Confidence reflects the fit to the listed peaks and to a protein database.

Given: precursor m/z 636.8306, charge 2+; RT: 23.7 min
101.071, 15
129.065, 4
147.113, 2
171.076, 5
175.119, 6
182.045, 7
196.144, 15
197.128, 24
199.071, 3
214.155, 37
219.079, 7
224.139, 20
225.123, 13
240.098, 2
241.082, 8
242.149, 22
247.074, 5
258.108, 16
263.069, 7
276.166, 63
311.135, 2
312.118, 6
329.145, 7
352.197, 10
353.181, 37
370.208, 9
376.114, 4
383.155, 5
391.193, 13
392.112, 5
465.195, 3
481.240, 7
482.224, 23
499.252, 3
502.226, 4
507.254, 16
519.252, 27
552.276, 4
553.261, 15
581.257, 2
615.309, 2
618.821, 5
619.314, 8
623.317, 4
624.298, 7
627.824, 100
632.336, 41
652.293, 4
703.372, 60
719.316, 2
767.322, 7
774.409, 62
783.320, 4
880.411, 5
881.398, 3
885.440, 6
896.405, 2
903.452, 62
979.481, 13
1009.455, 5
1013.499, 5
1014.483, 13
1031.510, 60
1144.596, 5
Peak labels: 175.119 -> y1 +R | 276.166 -> y2 +T | 391.193 -> y3 +D | 519.252 -> y4 +Q | 632.336 -> y5 +L | 703.372 -> y6 +A | 774.409 -> y7 +A | 903.452 -> y8 +E | 1031.510 -> y9 +Q | 1144.596 -> y10 +L | 242.149 -> b2 +QL | 370.208 -> b3 +Q | 499.252 -> b4 +E | 502.226 -> y4-17 | 615.309 -> y5-17 | 885.440 -> y8-18 | 1013.499 -> y9-18 | 1014.483 -> y9-17 | 507.254 -> y9-18^2 | 224.139 -> b2-18 | 225.123 -> b2-17 | 353.181 -> b3-17 | 481.240 -> b4-18 | 482.224 -> b4-17 | 552.276 -> b5-18 | 553.261 -> b5-17 | 623.317 -> b6-18 | 624.298 -> b6-17 | 979.481 -> b9-18 | 101.071 -> a1 | 214.155 -> a2 | 627.824 -> precursor-18^2 | 240.098 -> QE-18 internal | 258.108 -> QE internal | 311.135 -> QEA-18 internal | 329.145 -> QEA internal
Peptide: QLQEAALQDTR
P(correct): 99%
Modifications: none
Molecular formula: C52H89N17O20
Calculated mass: 1271.6470 Da
Mass error: -0.3 ppm
Matched intensity: 83%
Cleavage: one end was not made by the enzyme

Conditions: Sample details: run type: standard; material: synthetic tryptic peptide pool. Measured on Orbitrap Fusion ETD (HCD). Material: synthetic peptides.